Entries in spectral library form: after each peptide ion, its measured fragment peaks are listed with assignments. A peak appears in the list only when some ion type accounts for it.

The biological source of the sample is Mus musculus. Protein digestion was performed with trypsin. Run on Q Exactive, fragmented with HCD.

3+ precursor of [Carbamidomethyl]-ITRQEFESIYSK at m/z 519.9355
120.0809=49.8 Imm-F
129.1022=24.8 y1-18
130.0862=15.0 y1-17
136.0757=37.3 Imm-Y
143.1179=100.0 a1
147.1127=28.7 y1
173.1282=12.2 SI-28 internal
201.1231=10.8 SI internal
216.1345=7.3 y2-18
234.1443=35.8 y2
244.1658=5.3 a2
251.1027=9.5 YS internal
343.1843=11.3 b5^2
397.2075=36.5 y3
510.2925=5.0 y4
597.3223=30.2 y5
643.8252=9.9 y10^2
657.3672=5.8 a5
685.3605=36.2 b5
694.3459=52.2 y11^2
708.3538=6.2 y6-18
726.3680=16.4 y6
832.4319=8.9 b6
Est. probability: 85%

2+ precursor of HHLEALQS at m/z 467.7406
84.0449=22.5 Imm-E-18
86.0969=100.0 Imm-L/I
101.0713=45.8 Imm-Q
102.0552=2.5 Imm-E
106.0503=13.0 y1
110.0712=10.7 Imm-H
216.0974=15.5 y2-18
217.0814=14.0 y2-17
234.1080=5.7 y2
242.1493=4.3 LQ internal
259.1278=5.0 b4^2
275.1244=13.5 b2
294.6466=11.9 b5^2
370.1985=4.8 b3-18
388.2063=5.7 b3
451.2320=5.0 HLEA internal
517.2505=5.0 b4
560.2968=4.0 a5
588.2898=32.6 b5
673.3755=4.8 a6
701.3784=12.6 b6
Est. probability: 99%

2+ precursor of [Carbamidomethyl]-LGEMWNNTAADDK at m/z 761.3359
129.1022=12.6 y1-18
143.1177=100.0 a1
147.1129=15.1 y1
200.1398=11.6 a2
228.1344=49.9 b2
262.1383=17.7 y2
357.1763=54.2 b3
377.1665=9.4 y3
448.2025=11.1 y4
488.2195=9.7 b4
519.2355=14.1 y5
583.2567=7.8 y10^2
734.3345=13.9 y7
848.3723=19.2 y8
1034.4446=26.6 y9
1165.4779=9.4 y10
1351.5389=14.3 y12
Est. probability: 85%

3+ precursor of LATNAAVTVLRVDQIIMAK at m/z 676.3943
147.1125=44.9 y1
157.1334=86.5 a2
185.1284=83.6 b2
186.0866=18.7 NA internal
201.1241=23.4 y2-17
216.0980=36.5 TN internal
218.1500=50.8 y2
257.1241=13.5 NAA internal
269.1245=13.5 ATN-18 internal
286.1748=15.2 b3
287.1345=34.2 ATN internal
349.1890=56.8 y3
358.1701=21.2 ATNA internal
454.2298=16.0 b5-17
462.2728=19.7 y4
643.3911=20.3 y11^2
670.7200=20.3 p-17^3
693.9102=64.0 y12^2
743.4514=61.8 y13^2
778.9693=74.9 y14^2
814.4835=63.1 y15^2
871.5042=36.4 y16^2
872.0069=42.6 y16^2 M+1
922.0269=80.9 y17^2
922.5270=100.0 y17^2 M+1
949.0264=16.1 y18-17^2
957.5418=30.6 y18^2
1169.6548=16.2 y10-17
Est. probability: 99%